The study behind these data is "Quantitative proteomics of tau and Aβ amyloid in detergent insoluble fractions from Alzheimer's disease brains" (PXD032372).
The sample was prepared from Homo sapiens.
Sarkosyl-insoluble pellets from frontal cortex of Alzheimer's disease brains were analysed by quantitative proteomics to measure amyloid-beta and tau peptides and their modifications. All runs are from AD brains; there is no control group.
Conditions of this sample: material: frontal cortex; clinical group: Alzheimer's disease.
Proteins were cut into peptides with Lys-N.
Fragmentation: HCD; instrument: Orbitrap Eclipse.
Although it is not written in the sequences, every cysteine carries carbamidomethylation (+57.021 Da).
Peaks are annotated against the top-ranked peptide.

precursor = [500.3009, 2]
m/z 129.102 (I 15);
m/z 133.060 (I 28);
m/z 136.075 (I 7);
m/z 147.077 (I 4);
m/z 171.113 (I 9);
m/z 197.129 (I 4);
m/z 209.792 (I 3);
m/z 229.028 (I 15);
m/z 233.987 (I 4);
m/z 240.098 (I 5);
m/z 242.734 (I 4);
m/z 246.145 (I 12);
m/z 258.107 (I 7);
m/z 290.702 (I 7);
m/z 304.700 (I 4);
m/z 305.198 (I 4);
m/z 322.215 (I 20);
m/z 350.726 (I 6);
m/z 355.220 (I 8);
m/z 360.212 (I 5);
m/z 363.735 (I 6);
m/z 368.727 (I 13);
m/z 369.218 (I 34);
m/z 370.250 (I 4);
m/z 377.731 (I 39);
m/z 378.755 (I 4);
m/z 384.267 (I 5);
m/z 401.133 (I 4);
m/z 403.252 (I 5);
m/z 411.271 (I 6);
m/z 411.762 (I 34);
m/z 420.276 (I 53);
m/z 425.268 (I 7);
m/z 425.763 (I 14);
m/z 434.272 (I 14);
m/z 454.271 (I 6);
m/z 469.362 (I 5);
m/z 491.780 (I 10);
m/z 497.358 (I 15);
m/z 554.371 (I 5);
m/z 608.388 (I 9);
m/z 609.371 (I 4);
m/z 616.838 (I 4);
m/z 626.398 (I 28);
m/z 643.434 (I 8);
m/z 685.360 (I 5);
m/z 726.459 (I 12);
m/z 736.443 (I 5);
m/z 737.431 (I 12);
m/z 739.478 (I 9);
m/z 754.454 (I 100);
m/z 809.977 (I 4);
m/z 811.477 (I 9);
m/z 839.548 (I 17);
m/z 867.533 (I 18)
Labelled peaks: y2+ +GG (133.06), y3+ +L (246.15), b3+ +KRV (384.27), b4+ +I (497.36), b5+ +E (626.40), b6+ +Q (754.45), b6++ (377.73), b7+ +L (867.53), b7++ (434.27), b5-H2O+ (608.39), b5-NH3+ (609.37), b5-H2O++ (304.70), b6-H2O+ (736.44), b6-NH3+ (737.43), b6-H2O++ (368.73), b6-NH3++ (369.22), b7-H2O++ (425.27), b7-NH3++ (425.76), b8-NH3++ (454.27), a4+ (469.36), a6+ (726.46), a7+ (839.55), p-NH3++ (491.78), internal-LG (171.11), internal-EQ-H2O (240.10), internal-EQ (258.11)
Putative peptide: KRVIEQLGG [0.99]
Modified residues: none
Calculated mass: 998.5873 Da
Intensity explained: 62%
Cleavages seen: 5 of 8
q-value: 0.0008
Order not shown by the fragments: K1-V3